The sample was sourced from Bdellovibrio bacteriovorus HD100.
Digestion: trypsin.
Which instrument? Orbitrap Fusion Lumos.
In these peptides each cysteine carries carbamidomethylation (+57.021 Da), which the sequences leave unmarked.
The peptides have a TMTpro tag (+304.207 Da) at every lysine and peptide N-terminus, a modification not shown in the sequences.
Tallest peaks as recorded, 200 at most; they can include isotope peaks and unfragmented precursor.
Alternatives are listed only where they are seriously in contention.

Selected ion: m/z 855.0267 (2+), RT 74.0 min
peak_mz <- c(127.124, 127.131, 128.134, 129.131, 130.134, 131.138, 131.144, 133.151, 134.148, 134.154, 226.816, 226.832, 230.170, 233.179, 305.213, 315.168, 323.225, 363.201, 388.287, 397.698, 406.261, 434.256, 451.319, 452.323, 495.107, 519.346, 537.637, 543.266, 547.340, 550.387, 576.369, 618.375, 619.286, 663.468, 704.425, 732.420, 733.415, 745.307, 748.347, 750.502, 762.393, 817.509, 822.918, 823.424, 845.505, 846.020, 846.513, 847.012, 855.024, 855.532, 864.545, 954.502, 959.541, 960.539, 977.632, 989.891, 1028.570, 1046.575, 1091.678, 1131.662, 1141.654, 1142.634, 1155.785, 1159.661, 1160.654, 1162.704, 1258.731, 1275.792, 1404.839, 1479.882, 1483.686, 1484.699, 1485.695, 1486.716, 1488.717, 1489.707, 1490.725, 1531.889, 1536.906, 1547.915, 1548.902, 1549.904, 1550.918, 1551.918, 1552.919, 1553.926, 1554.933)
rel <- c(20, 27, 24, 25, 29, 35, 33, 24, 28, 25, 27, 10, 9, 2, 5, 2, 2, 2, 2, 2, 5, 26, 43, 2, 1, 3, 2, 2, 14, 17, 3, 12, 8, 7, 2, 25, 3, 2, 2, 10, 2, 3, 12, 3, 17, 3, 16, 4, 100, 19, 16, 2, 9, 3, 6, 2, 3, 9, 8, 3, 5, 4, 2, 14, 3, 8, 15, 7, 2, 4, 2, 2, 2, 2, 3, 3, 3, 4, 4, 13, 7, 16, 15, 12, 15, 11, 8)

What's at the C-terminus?
Lysine, i.e. K.

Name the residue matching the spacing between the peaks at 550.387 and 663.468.
Here the gap is 113.081, a match for leucine or isoleucine (L/I) with its residue mass of 113.084.

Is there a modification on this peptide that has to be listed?
The answer is no.

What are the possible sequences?
EIANINSLVK
Confidence: 0.99
Other possibilities: nothing close

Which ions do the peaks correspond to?
* 451.32 = y1 +K
* 550.39 = y2 +V
* 663.47 = y3 +L
* 750.50 = y4 +S
* 864.55 = y5 +N
* 977.63 = y6 +I
* 1091.68 = y7 +N
* 1162.70 = y8 +A
* 1275.79 = y9 +I
* 434.26 = b1 +E
* 547.34 = b2 +I
* 618.38 = b3 +A
* 732.42 = b4 +N
* 845.51 = b5 +I
* 959.54 = b6 +N
* 1046.58 = b7 +S
* 1159.66 = b8 +L
* 1258.73 = b9 +V
* 1028.57 = b7-H2O
* 1141.65 = b8-H2O
* 1142.63 = b8-NH3
* 406.26 = a1
* 519.35 = a2
* 704.43 = a4
* 817.51 = a5
* 1131.66 = a8
* 846.02 = precursor-H2O²⁺
* 855.02 = precursor²⁺
* 315.17 = internal INS
* 305.21 = intact tag
* 127.12 = reporter ion
* 127.13 = reporter ion
* 128.13 = reporter ion
* 129.13 = reporter ion
* 130.13 = reporter ion
* 131.14 = reporter ion
* 131.14 = reporter ion
* 133.15 = reporter ion
* 134.15 = reporter ion
* 134.15 = reporter ion
* 452.32 = y1 13C
* 846.51 = b5 13C
* 855.53 = precursor²⁺ 13C
* 960.54 = b6 13C

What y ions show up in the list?
y1, y2, y3, y4, y5, y6, y7, y8 and y9.

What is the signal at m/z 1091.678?
m/z 1091.678 corresponds to y7, i.e. the last 7 residues (NINSLVK), charge 1+.

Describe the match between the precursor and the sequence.
We calculate m/z 855.0263, so the error is +0.5 ppm.